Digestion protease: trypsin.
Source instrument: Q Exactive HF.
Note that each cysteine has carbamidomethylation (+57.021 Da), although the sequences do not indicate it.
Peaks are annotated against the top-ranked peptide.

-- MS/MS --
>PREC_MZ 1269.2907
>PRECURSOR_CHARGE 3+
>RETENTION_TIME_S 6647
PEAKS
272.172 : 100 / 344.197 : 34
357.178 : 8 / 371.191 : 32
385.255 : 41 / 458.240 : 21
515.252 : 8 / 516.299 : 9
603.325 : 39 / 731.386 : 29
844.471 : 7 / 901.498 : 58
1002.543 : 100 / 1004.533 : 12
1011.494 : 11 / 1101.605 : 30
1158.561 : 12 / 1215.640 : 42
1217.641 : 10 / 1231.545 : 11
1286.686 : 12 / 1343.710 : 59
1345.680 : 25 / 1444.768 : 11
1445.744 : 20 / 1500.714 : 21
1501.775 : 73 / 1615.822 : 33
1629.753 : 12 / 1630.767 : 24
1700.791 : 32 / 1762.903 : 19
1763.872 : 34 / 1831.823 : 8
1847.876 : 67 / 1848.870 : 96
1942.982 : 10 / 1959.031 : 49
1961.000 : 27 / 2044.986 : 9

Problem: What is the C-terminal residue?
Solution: The residue is arginine (R).

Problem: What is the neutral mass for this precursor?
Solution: 3804.850 Da, the result of (m/z minus 1.00728) times 3.

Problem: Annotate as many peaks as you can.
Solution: 272.172 y2 | 344.197 internal FPV | 357.178 internal QEV | 371.191 b3 | 385.255 y3 | 458.240 internal PVFN | 516.299 y4 | 603.325 y5 | 731.386 y6 | 844.471 y7 | 901.498 y8 | 1002.543 y9 | 1011.494 b8 | 1101.605 y10 | 1158.561 b9 | 1215.640 y11 | 1286.686 y12 | 1343.710 y13 | 1444.768 y14 | 1500.714 b13 | 1501.775 y15 | 1615.822 y16 | 1629.753 b14 | 1700.791 b15 | 1762.903 y17 | 1847.876 b16 | 1848.870 b16 M+1 | 1959.031 y19

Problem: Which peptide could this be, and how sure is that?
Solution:
1. LQEVFQEHFGEGVEAFPVFNGTGANVTGLQSMLPR, very strong, 99%